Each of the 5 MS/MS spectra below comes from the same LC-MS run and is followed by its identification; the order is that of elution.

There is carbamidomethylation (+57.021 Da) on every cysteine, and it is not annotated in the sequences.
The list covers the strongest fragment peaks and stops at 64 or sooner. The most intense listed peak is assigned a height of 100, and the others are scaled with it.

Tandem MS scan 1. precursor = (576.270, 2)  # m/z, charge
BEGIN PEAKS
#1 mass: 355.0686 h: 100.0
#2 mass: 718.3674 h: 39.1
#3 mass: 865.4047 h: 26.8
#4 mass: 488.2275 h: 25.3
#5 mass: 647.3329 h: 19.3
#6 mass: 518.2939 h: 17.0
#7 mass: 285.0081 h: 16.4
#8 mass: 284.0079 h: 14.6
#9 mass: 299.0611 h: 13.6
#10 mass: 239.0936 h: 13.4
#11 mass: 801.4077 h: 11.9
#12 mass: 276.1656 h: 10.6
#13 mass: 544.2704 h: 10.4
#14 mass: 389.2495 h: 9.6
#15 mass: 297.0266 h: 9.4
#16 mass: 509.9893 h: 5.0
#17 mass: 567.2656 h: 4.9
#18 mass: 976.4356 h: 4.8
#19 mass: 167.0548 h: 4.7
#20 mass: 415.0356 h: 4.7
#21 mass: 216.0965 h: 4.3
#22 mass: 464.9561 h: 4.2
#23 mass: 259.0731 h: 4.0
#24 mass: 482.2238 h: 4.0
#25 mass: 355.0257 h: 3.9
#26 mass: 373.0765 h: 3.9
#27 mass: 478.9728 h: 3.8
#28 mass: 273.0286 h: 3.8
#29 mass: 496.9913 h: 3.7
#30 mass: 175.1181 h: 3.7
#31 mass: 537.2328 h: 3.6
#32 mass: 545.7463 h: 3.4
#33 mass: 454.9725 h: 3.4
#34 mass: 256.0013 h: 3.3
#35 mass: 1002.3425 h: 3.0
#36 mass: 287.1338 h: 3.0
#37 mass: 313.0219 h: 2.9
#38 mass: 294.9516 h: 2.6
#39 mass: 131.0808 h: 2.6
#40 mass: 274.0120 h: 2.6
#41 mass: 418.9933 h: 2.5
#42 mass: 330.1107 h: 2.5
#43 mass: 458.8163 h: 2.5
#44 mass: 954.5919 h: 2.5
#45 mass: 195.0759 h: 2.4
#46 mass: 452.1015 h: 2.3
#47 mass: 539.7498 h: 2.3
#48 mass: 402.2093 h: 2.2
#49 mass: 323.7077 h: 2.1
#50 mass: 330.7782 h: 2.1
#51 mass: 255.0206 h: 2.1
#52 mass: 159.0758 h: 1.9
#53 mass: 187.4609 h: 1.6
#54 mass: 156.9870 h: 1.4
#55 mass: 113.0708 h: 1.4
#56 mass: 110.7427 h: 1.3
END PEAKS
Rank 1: ASQM[+15.9949]AEEITR
How sure: 99%
Calculated monoisotopic mass: 1150.5288 Da
Species: Homo sapiens
Matched peaks: y6 = 718.3674, y7 = 865.4047, y8-H2O 2+ = 488.2275, y5 = 647.3329, y4 = 518.2939, y7-CH4SO = 801.4077, y2 = 276.1656, parent-CH4SO 2+ = 544.2704, y3 = 389.2495, parent-H2O 2+ = 567.2656, y8-NH3 = 976.4356, y1 = 175.1181, b3 = 287.1338, a2 = 131.0808, b2 = 159.0758

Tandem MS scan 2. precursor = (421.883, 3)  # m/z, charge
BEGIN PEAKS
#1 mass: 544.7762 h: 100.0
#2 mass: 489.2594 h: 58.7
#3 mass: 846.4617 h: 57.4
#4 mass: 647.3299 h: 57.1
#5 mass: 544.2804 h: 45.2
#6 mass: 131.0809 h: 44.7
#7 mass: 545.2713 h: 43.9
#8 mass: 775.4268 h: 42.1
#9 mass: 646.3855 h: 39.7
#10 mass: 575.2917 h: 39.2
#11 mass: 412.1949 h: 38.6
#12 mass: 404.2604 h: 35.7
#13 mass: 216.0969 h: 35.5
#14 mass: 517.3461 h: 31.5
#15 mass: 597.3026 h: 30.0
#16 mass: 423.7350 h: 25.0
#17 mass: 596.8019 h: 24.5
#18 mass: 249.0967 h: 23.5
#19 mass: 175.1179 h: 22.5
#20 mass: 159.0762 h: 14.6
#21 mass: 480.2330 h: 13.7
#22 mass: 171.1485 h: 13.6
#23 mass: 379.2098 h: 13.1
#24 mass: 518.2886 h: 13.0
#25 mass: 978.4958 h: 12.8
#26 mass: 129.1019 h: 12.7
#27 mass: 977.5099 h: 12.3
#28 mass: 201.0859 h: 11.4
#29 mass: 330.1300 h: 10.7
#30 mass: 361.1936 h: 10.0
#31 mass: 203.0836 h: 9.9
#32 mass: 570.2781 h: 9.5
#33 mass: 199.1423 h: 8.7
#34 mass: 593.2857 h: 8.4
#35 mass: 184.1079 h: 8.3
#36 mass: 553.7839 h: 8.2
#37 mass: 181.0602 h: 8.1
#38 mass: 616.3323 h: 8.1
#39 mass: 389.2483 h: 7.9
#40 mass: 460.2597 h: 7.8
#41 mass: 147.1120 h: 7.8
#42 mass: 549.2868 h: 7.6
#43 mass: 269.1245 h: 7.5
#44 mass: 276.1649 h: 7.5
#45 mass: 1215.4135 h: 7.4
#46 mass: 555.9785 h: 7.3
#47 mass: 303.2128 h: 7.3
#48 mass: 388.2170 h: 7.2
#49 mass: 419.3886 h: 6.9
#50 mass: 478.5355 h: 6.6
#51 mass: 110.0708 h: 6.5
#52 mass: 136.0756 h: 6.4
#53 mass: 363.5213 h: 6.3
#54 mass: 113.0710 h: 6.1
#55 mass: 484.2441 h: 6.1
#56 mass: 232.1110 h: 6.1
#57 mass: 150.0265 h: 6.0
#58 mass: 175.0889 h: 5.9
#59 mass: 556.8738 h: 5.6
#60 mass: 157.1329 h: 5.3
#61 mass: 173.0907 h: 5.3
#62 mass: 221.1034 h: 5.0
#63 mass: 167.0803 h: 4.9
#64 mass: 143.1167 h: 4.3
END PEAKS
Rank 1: ASQMAEEITRK
How sure: 99%
Calculated monoisotopic mass: 1262.6289 Da
Species: Homo sapiens
Matched peaks: y9-NH3 2+ = 544.7762, y8 2+ = 489.2594, y7 = 846.4617, y9-H2O 2+ = 544.2804, a2 = 131.0809, y6 = 775.4268, y5 = 646.3855, y3 = 404.2604, SQ internal = 216.0969, y4 = 517.3461, y10 2+ isotope = 597.3026, y7 2+ = 423.7350, y10 2+ = 596.8019, b2 = 159.0762, y6-H2O 2+ = 379.2098, y1-H2O = 129.1019, y8 = 977.5099, AE internal = 201.0859, AEE internal = 330.1300, MA internal = 203.0836, y1 = 147.1120, b3-H2O = 269.1245, y2 = 303.2128, y6 2+ = 388.2170, MA-CO internal = 175.0889, AE-CO internal = 173.0907

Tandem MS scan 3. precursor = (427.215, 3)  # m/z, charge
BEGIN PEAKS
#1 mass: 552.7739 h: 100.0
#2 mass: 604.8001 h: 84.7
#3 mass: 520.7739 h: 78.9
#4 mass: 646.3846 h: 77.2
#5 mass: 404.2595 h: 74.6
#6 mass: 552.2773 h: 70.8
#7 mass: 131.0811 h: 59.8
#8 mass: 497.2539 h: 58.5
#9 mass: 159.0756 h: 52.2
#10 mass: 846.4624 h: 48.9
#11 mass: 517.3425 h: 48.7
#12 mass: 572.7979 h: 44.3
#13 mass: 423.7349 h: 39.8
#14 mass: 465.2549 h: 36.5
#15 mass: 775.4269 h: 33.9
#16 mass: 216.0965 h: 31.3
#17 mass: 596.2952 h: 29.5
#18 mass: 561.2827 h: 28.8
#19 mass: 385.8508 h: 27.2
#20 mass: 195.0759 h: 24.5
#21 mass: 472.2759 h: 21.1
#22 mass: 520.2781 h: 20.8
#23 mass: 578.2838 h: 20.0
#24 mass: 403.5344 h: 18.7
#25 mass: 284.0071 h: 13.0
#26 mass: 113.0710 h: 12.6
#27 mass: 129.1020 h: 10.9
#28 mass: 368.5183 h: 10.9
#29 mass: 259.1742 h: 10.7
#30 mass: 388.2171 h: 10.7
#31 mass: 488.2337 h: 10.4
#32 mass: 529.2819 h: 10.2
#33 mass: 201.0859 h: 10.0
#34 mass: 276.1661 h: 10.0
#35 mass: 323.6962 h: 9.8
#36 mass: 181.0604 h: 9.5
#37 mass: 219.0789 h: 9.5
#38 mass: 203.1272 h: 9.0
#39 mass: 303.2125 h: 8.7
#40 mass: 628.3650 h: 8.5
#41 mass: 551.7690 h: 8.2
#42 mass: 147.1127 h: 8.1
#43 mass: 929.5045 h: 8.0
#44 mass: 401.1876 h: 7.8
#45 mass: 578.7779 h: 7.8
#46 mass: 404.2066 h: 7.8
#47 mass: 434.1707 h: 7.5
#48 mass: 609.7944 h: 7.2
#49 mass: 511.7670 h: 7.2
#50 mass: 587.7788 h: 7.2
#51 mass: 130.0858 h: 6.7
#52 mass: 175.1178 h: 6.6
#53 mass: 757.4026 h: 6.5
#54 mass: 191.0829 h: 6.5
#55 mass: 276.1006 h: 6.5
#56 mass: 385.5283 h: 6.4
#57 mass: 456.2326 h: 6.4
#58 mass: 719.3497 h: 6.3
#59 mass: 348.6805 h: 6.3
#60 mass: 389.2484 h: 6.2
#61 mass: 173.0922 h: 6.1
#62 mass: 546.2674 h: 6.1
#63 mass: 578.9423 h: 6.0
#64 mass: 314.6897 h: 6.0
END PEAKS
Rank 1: ASQM[+15.9949]AEEITRK
How sure: 99%
Calculated monoisotopic mass: 1278.6238 Da
Species: Homo sapiens
Matched peaks: y9-NH3 2+ = 552.7739, y10 2+ = 604.8001, y5 = 646.3846, y3 = 404.2595, y9-H2O 2+ = 552.2773, a2 = 131.0811, y8 2+ = 497.2539, b2 = 159.0756, y7 = 846.4624, y4 = 517.3425, y10-CH4SO 2+ = 572.7979, y7 2+ = 423.7349, y8-CH4SO 2+ = 465.2549, y6 = 775.4269, SQ internal = 216.0965, y9 2+ = 561.2827, y10 3+ = 403.5344, y1-H2O = 129.1020, y4 2+ = 259.1742, y6 2+ = 388.2171, y9-CH4SO 2+ = 529.2819, AE internal = 201.0859, y5 2+ = 323.6962, M[+15.9949]A internal = 219.0789, y2 = 303.2125, y1 = 147.1127, y8-CH4SO = 929.5045, b4 = 434.1707, y1-NH3 = 130.0858, M[+15.9949]A-CO internal = 191.0829, QM[+15.9949] internal = 276.1006, AE-CO internal = 173.0922, y5-H2O 2+ = 314.6897

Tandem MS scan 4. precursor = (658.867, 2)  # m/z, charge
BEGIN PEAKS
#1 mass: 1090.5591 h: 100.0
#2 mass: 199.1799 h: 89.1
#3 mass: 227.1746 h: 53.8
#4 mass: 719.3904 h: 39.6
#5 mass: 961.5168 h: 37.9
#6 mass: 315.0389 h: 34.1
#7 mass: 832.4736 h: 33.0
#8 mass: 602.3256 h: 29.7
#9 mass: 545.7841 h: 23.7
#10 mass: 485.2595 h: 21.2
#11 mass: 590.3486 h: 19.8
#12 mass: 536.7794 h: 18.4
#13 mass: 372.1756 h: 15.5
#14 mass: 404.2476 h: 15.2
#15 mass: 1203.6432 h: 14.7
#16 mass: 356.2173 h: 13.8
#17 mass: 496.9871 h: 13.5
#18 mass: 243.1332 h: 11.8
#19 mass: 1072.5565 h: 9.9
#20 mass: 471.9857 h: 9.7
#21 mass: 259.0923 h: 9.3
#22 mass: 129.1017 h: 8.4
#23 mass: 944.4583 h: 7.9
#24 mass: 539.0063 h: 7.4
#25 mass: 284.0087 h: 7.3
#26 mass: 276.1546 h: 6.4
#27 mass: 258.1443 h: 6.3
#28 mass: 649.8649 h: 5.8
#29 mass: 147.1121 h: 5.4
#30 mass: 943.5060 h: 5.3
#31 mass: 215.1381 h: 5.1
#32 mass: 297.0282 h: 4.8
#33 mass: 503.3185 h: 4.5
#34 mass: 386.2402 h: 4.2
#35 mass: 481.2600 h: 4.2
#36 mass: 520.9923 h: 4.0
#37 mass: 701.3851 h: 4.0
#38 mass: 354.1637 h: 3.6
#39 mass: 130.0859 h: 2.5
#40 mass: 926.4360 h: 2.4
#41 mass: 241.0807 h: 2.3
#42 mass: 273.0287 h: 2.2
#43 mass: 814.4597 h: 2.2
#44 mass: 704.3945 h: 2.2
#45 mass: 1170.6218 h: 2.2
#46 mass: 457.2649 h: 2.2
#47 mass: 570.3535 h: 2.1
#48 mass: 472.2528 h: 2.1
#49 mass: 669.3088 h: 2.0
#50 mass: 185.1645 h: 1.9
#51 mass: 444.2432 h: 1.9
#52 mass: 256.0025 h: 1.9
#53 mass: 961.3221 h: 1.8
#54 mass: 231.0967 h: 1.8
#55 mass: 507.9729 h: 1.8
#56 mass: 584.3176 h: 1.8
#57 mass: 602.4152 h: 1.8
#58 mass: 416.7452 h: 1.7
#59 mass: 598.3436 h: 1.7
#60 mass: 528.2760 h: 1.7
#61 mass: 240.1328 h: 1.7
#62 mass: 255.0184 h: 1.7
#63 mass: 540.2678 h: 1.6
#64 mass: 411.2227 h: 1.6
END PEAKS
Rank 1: ILEEIESVKEK
How sure: 99%
Calculated monoisotopic mass: 1315.7235 Da
Matched peaks: y9 = 1090.5591, a2 = 199.1799, b2 = 227.1746, y6 = 719.3904, y8 = 961.5168, y7 = 832.4736, y10 2+ = 602.3256, y9 2+ = 545.7841, b4 = 485.2595, y5 = 590.3486, y9-H2O 2+ = 536.7794, LEE internal = 372.1756, y3 = 404.2476, y10 = 1203.6432, b3 = 356.2173, LE internal = 243.1332, y9-H2O = 1072.5565, EE internal = 259.0923, y1-H2O = 129.1017, y2 = 276.1546, y2-H2O = 258.1443, parent-H2O 2+ = 649.8649, y1 = 147.1121, y8-H2O = 943.5060, LE-CO internal = 215.1381, y4 = 503.3185, y3-H2O = 386.2402, y8 2+ = 481.2600, y6-H2O = 701.3851, LEE-H2O internal = 354.1637, y1-NH3 = 130.0859, EE-H2O internal = 241.0807, y7-H2O = 814.4597, b10 = 1170.6218, a4 = 457.2649, y8-H2O 2+ = 472.2528, ESVK internal = 444.2432, EE-CO internal = 231.0967, y7 2+ = 416.7452, b5 = 598.3436

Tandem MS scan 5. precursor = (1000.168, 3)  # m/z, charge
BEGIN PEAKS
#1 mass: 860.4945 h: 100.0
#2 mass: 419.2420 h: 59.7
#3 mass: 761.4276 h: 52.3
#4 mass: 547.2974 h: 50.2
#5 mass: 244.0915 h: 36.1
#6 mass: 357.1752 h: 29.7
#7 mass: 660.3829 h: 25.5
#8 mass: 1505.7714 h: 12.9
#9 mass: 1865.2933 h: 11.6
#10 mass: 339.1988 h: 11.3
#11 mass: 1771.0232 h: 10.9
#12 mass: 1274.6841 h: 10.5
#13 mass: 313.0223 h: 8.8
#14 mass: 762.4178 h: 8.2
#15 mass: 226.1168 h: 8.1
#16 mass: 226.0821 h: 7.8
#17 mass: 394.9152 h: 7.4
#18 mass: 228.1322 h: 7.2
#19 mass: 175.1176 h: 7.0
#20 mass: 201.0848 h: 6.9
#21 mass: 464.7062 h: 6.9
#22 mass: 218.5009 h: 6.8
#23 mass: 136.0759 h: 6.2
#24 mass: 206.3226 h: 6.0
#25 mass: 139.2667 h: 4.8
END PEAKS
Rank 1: NELNEDEILHFAVAEADNIVTLQPFR isolated at M+1
How sure: 85%
Not ruled out: something unlisted (15%)
Calculated monoisotopic mass: 2996.4880 Da
Species: Homo sapiens
Matched peaks: y7 = 860.4945, y3 = 419.2420, y6 = 761.4276, y4 = 547.2974, b2 = 244.0915, b3 = 357.1752, y5 = 660.3829, LQP internal = 339.1988, QP internal = 226.1168, b2-H2O = 226.0821, LN internal = 228.1322, y1 = 175.1176, AE internal = 201.0848

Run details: Biological source: Homo sapiens. The sample was digested using trypsin. Fragmentation method: HCD.